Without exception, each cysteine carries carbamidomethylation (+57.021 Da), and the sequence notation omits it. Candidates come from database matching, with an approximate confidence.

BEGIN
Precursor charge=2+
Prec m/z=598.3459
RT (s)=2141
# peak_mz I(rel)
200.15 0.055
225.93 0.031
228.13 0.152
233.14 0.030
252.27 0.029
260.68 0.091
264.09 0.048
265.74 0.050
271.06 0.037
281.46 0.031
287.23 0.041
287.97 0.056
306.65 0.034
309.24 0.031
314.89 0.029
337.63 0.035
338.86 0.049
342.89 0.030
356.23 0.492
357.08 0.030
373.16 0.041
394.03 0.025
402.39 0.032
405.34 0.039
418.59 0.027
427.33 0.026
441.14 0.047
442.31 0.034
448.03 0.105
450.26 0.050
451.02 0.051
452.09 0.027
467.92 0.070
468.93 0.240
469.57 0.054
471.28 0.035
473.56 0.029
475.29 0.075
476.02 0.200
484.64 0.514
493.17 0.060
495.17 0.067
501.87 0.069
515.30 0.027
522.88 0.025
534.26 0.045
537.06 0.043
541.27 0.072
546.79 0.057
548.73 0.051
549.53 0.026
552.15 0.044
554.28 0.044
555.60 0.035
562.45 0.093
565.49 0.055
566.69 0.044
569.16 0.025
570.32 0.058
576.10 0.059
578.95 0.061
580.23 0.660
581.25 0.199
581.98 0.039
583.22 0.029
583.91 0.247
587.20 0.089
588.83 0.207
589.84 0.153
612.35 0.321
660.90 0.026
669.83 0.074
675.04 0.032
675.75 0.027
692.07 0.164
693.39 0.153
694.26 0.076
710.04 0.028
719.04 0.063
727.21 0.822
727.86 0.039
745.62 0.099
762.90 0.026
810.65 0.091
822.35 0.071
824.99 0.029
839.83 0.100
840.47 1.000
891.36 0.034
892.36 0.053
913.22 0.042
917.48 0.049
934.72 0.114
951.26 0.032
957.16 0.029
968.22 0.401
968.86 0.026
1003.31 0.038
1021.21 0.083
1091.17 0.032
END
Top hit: NLQIDPNLLR
ID confidence: secure
Competing matches: none
Modified residues: none | Molecular formula: C52H90N16O16 | Monoisotopic mass: 1194.6721 Da | Precursor mass error: +4.3 ppm | Bond coverage: 6 of 9 | From protein: ATP-dependent Clp protease ATP-binding subunit ClpC (C8U37_12244, A0A2T5IC84) | Measured neutral mass: 1194.677 Da
Peak identities: 228.13 is b2, 287.97 is y2, 356.23 is b3, 357.08 is b3 M+1, 441.14 is a4, 451.02 is b4-H2O, 468.93 is b4, 484.64 is y8++, 583.91 is b5, 612.35 is y5, 727.21 is y6, 822.35 is y7-H2O, 840.47 is y7, 891.36 is b8-NH3, 968.22 is y8, 1003.31 is b9-H2O, 1021.21 is b9

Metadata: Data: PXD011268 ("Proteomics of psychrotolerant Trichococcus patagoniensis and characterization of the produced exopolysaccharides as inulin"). The sample was prepared from Trichococcus patagoniensis. Sample conditions: strain: DSM 18806T; material: cells; treatment: growth at 0 °C; extract: French press lysate, in-gel tryptic digest; fraction: gel slice a. Digestion enzyme: trypsin. Fragmentation by CID; spectra measured on LTQ Orbitrap. Fragments were measured at unit resolution, so match them within 0.5 m/z.